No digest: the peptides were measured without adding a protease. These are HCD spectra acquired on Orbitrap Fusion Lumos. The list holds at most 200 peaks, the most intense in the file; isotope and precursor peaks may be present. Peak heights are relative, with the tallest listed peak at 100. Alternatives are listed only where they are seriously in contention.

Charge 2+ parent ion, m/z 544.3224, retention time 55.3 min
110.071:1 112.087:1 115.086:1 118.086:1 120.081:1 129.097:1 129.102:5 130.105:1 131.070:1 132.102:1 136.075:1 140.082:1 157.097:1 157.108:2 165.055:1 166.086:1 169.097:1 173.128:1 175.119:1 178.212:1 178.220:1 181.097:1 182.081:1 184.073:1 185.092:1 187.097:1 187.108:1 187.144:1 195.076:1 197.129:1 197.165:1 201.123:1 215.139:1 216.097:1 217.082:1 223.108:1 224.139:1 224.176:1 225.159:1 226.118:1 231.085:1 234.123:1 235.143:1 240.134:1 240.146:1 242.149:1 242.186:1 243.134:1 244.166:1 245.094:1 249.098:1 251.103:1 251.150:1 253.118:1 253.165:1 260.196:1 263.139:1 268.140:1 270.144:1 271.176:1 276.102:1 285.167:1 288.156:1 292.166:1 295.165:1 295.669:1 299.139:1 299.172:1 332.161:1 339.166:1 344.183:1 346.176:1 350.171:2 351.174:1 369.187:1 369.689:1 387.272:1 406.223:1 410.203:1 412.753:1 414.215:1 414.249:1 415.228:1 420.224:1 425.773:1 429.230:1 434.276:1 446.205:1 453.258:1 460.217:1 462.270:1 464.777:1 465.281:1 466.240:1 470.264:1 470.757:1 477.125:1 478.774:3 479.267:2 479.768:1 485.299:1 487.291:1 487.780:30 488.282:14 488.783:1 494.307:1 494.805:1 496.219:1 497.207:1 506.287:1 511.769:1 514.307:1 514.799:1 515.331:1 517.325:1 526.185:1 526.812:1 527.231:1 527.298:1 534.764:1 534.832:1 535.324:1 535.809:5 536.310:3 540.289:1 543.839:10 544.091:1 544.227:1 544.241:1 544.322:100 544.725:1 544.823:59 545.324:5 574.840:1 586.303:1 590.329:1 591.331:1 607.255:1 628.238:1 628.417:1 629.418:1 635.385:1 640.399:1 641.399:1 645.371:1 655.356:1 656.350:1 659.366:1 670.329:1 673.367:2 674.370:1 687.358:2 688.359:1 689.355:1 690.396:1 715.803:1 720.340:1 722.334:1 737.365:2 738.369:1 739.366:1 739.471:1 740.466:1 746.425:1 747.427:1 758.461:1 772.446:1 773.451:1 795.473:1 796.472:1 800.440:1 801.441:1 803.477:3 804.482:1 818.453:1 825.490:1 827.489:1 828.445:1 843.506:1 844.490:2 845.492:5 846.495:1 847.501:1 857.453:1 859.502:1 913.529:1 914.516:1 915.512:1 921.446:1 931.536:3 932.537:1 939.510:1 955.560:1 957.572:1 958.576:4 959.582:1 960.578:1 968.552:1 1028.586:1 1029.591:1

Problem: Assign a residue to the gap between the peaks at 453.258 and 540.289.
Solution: Subtraction gives 87.031, which matches the residue mass of serine (S) (87.032).

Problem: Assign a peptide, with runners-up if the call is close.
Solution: RQPASFIRI
Est. probability: 99%

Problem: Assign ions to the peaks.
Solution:
imm R-NH3: 112.087
imm F: 120.081
y1: 132.102
b2-NH3: 268.140
y2-NH3: 271.176
b2: 285.167
b6++: 344.183
b4: 453.258
b8-NH3++: 470.264
b8++: 478.774
p-NH3++: 535.809
p-NH3++ M+1: 536.310
b5: 540.289
p++: 544.322
p++ M+1: 544.823
p++ M+2: 545.324
y5: 635.385
a6: 659.366
b6-NH3: 670.329
b6: 687.358
b6 M+1: 688.359
a7: 772.446
a7 M+1: 773.451
b7: 800.440
b7 M+1: 801.441
y7: 803.477
y7 M+1: 804.482
y8-H2O: 913.529
y8-NH3: 914.516
y8-NH3 M+1: 915.512
y8: 931.536
y8 M+1: 932.537
b8-NH3: 939.510
Apparently also in the isolation window: KYGIQM[Oxidation]PSF/2 at m/z 543.77, with y1 166.086, y2 253.118, b2 292.166, y3 350.171, b4 462.270, y4 497.207, b5 590.329, b6 737.365, b8 921.446